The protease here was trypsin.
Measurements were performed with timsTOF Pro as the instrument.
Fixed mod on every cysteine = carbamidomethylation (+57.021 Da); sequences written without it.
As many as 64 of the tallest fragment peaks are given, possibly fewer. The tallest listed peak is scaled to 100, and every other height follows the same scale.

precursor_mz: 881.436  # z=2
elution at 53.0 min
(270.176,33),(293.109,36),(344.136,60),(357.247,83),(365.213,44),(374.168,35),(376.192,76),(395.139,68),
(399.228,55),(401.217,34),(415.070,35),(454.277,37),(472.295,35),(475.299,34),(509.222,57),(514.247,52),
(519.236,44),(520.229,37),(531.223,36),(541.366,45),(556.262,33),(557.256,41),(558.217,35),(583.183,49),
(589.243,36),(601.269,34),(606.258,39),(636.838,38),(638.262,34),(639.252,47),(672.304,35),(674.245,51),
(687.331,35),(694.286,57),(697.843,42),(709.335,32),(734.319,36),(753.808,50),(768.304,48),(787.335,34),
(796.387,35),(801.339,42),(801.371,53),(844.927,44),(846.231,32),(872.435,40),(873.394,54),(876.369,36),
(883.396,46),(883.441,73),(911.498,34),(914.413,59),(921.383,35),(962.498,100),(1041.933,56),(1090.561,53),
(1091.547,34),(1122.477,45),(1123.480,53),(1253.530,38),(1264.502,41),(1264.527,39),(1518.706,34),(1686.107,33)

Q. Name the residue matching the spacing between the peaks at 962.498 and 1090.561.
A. Measured gap 128.063 versus residue mass 128.059: a match to glutamine (Q).

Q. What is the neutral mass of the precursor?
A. 1760.857 Da, i.e. (m/z − 1.00728) × 2.

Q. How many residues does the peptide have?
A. The peptide has 16 residues.

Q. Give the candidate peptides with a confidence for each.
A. GLVEDSAQNCFALIPK (confident)

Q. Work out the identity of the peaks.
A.
357.247 → y3
541.366 → y5
962.498 → y8
1090.561 → y9
796.387 → y14²⁺
270.176 → b3
514.247 → b5
914.413 → b9
1518.706 → b14
872.435 → prec-H2O²⁺

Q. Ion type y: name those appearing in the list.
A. y3, y5, y8, y9 and y14.

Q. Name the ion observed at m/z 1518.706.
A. At m/z 1518.706 the ion is b14, which denotes the first 14 residues (GLVEDSAQNCFALI), charge 1+.

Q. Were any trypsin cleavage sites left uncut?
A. No.

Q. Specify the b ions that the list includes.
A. b3, b5, b9 and b14.